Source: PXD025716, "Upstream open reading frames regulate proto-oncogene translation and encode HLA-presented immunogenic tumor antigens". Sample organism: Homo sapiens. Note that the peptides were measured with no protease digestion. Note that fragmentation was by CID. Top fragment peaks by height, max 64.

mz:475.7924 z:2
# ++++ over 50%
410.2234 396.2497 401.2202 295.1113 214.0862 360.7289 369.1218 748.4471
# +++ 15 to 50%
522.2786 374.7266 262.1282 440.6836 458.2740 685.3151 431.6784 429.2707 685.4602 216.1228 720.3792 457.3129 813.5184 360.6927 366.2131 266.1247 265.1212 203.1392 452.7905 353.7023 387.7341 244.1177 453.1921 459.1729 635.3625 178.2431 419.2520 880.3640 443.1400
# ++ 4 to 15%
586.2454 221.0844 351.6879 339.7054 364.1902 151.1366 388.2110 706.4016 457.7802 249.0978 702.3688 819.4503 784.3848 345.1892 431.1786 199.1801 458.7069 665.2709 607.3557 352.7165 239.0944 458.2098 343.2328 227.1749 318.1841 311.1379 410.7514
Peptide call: HQKQLLAL, probability 0.50; else HQKQLIAL, probability 0.50
Mass alone cannot separate the I and L versions.
Measured neutral mass: 949.570 Da
Labelled peaks, assuming the first:
y2	203.1392
b2-NH3	249.0978
b2	266.1247
b5++	318.1841
y6++	343.2328
b6-NH3++	366.2131
b6++	374.7266
b4	522.2786
b5	635.3625
y6	685.4602
b6	748.4471
y7	813.5184